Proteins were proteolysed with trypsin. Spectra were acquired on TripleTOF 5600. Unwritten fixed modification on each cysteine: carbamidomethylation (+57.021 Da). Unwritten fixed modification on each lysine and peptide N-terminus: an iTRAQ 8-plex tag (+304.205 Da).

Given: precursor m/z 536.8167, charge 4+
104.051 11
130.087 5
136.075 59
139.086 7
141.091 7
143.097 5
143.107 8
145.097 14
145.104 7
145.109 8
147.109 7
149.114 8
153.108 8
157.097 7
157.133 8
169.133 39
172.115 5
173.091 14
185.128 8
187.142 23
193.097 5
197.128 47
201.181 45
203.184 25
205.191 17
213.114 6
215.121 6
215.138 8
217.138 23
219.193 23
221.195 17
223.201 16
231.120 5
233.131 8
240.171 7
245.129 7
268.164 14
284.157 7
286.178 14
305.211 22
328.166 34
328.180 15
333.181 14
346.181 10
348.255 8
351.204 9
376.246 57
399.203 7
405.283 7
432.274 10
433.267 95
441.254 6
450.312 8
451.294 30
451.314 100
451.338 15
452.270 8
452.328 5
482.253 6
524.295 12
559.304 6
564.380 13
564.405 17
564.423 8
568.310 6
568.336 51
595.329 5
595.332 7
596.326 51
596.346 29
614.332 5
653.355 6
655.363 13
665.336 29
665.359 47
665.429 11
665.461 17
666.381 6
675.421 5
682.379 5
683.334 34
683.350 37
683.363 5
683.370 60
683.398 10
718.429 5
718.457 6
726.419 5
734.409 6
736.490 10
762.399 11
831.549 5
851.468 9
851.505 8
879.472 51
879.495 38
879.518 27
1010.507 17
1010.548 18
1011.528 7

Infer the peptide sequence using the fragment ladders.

The precursor is at m/z 536.8167, its charge is 4+, and its neutral mass is 2143.238 Da.

y series | from C-terminus | start H2O + H+ (19.018):
y1 451.314: +432.296 = K(+304.21)
y2 564.405: +113.091 = L/I
y3 665.461: +101.056 = T
y4 736.490: +71.029 = A
Last y ion to MH+: 1407.75 = a gap that this step does not resolve

Reading from the N-terminal end, the b series starts at a proton (1.007):
b1 376.246: +375.239 = A with the terminal +304.21
b2 433.267: +57.021 = G
b3 596.326: +163.059 = Y
b4 683.370: +87.044 = S
b6 879.495: +196.125 = a gap consistent with P + V
b7 1010.548: +131.053 = M

Across the two ladders, b 1010.548 to the complement of y 736.490: 398.21 = a gap that this step does not resolve

Combined: AGYS(196.125 Da)M(398.21 Da)ATLK. These steps give only the mass of each gap. Mass does not tell L from I, so L stands for either.

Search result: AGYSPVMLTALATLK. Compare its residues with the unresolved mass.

196.125 = PV (calculated 196.121)
398.21 = LTAL (calculated 398.253)
The whole peptide comes to 2143.254 Da, against 2143.238 measured.

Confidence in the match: 0.99
Marked peaks: 104.051 -> imm. M, 136.075 -> imm. Y, 268.164 -> internal LTA-H2O, 286.178 -> internal LTA, 305.211 -> intact tag, 346.181 -> internal MLT, 348.255 -> a1, 376.246 -> b1, 405.283 -> a2, 433.267 -> b2, 441.254 -> internal PVML, 451.314 -> y1, 564.405 -> y2, 568.336 -> a3, 596.326 -> b3, 665.359 -> b4-H2O, 665.461 -> y3, 683.370 -> b4, 736.490 -> y4, 762.399 -> b5-H2O, 831.549 -> y5-H2O, 879.495 -> b6, 1010.548 -> b7